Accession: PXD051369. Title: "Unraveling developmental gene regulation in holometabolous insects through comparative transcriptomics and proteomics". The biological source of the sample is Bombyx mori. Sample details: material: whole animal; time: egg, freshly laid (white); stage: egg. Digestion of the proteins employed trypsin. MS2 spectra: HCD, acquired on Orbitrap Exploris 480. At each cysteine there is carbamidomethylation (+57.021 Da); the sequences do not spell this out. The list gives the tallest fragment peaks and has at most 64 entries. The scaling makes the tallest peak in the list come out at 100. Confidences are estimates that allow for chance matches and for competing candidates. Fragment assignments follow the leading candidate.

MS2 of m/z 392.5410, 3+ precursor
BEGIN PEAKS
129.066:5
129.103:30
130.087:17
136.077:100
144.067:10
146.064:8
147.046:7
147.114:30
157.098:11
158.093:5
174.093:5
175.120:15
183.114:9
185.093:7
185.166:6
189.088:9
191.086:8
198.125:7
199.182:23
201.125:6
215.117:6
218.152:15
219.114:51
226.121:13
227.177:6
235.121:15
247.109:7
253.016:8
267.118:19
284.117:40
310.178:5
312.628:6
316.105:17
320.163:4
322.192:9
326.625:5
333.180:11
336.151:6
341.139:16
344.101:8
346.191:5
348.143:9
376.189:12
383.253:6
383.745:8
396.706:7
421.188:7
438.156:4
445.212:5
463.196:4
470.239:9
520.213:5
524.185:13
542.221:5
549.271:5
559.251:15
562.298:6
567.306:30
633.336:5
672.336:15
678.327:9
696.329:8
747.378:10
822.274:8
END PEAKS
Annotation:
mz,ion
147.114,y1 +K
562.298,y5
633.336,y6 +A
747.378,y7 +N
129.103,y1-H2O
130.087,y1-NH3
189.088,a2
Sequence: DTIVNASGDRK - 0.60